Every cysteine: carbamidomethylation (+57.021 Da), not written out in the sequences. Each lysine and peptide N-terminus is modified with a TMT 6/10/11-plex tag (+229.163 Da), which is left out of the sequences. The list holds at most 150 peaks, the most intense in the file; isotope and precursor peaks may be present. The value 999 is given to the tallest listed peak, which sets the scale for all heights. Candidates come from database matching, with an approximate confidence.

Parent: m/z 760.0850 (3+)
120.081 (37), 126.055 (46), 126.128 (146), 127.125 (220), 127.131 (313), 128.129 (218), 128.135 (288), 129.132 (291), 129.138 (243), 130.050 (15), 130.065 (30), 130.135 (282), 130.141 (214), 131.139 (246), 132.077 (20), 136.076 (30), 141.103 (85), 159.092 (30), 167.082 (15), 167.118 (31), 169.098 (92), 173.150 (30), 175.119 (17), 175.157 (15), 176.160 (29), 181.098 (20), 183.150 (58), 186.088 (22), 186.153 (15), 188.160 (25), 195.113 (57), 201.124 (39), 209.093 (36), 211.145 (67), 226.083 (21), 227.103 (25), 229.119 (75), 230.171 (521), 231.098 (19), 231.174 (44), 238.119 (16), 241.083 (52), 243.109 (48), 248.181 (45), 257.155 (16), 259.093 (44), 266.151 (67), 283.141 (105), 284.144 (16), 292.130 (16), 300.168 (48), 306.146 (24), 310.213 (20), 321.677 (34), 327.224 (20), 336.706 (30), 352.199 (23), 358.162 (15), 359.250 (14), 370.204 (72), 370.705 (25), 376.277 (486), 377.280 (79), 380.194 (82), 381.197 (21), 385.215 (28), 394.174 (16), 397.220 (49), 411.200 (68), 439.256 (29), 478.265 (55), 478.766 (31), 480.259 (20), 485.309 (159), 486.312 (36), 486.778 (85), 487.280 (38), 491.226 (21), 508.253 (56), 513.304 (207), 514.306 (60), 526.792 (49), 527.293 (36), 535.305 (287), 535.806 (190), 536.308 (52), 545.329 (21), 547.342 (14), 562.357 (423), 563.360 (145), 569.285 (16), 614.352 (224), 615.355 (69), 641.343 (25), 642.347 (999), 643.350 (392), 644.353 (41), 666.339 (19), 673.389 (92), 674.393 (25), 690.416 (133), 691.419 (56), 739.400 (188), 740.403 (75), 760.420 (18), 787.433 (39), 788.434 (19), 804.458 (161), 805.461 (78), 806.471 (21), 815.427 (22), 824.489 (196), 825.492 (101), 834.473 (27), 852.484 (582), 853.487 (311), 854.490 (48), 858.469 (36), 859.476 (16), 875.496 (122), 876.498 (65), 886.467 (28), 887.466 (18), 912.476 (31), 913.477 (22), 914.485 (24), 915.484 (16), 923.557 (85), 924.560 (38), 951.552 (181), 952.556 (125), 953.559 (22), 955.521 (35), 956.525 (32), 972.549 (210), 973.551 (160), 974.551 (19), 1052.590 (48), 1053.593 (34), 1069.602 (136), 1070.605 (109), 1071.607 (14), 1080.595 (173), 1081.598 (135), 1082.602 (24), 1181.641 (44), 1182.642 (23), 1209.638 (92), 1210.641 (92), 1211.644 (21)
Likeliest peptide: PWEPLVEEPPANQWK
Est. probability: 99%
PTMs: only the fixed ones
Precursor mass error: +5.8 ppm
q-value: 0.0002
From protein: NADH dehydrogenase [ubiquinone] 1 alpha subcomplex subunit 5 (Ndufa5, Q9CPP6)
Protein positions: 99-113
Taxon: Mus musculus
Observed mass: 2277.233 Da
Residues whose order the peaks leave open: none
Peak annotations: 376.277 [y1] | 562.357 [y2] | 690.416 [y3] | 804.458 [y4] | 875.496 [y5] | 972.549 [y6] | 486.778 [y6(2+)] | 1069.602 [y7] | 535.305 [y7(2+)] | 327.224 [b1] | 513.304 [b2] | 642.347 [b3] | 739.400 [b4] | 852.484 [b5] | 951.552 [b6] | 1080.595 [b7] | 1209.638 [b8] | 359.250 [y1-NH3] | 545.329 [y2-NH3] | 673.389 [y3-NH3] | 787.433 [y4-NH3] | 858.469 [y5-NH3] | 955.521 [y6-NH3] | 478.265 [y6-NH3(2+)] | 526.792 [y7-NH3(2+)] | 834.473 [b5-H2O] | 485.309 [a2] | 614.352 [a3] | 824.489 [a5] | 923.557 [a6] | 1181.641 [a8] | 141.103 [internal PA-CO] | 167.118 [internal PP-CO] | 169.098 [internal PA] | 183.150 [internal PL-CO] | 186.088 [internal AN] | 195.113 [internal PP] | 201.124 [internal VE-CO] | 209.093 [internal EP-H2O] | 211.145 [internal PL] | 227.103 [internal EP] | 229.119 [internal VE] | 231.098 [internal EE-CO] | 241.083 [internal EE-H2O] | 243.109 [internal NQ] | 259.093 [internal EE] | 266.151 [internal PPA] | 283.141 [internal PAN] | 310.213 [internal PLV] | 358.162 [internal VEE] | 380.194 [internal PPAN] | 411.200 [internal PANQ] | 439.256 [internal EPLV] | 508.253 [internal PPANQ] | 159.092 [imm W] | 230.171 [intact tag] | 126.128 [tag reporter] | 127.125 [tag reporter] | 127.131 [tag reporter] | 128.129 [tag reporter] | 128.135 [tag reporter] | 129.132 [tag reporter] | 129.138 [tag reporter] | 130.135 [tag reporter] | 130.141 [tag reporter] | 131.139 [tag reporter] | 231.174 [intact tag M+1] | 284.144 [internal PAN M+1] | 377.280 [y1 M+1] | 381.197 [internal PPAN M+1] | 478.766 [y6-NH3(2+) M+1] | 486.312 [a2 M+1] | 487.280 [y6(2+) M+1] | 514.306 [b2 M+1] | 527.293 [y7-NH3(2+) M+1] | 535.806 [y7(2+) M+1] | 536.308 [y7(2+) M+2] | 563.360 [y2 M+1] | 615.355 [a3 M+1] | 643.350 [b3 M+1] | 644.353 [b3 M+2] | 674.393 [y3-NH3 M+1] | 691.419 [y3 M+1] | 740.403 [b4 M+1] | 788.434 [y4-NH3 M+1] | 805.461 [y4 M+1] | 806.471 [y4 M+2] | 825.492 [a5 M+1] | 853.487 [b5 M+1] | 854.490 [b5 M+2] | 859.476 [y5-NH3 M+1] | 876.498 [y5 M+1] | 924.560 [a6 M+1] | 952.556 [b6 M+1] | 953.559 [b6 M+2] | 956.525 [y6-NH3 M+1] | 973.551 [y6 M+1] | 974.551 [y6 M+2] | 1070.605 [y7 M+1] | 1071.607 [y7 M+2] | 1081.598 [b7 M+1] | 1082.602 [b7 M+2] | 1182.642 [a8 M+1] | 1210.641 [b8 M+1] | 1211.644 [b8 M+2]

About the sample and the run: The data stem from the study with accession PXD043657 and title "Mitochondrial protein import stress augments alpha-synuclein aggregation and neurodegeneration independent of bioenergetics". organism=Mus musculus. Conditions of this sample: material: spinal cord, Triton X-100 insoluble fraction; extract: 0.5% Triton X-100 insoluble fraction. Proteolysis was carried out with trypsin. Mass spectrometer used: Orbitrap Fusion Lumos.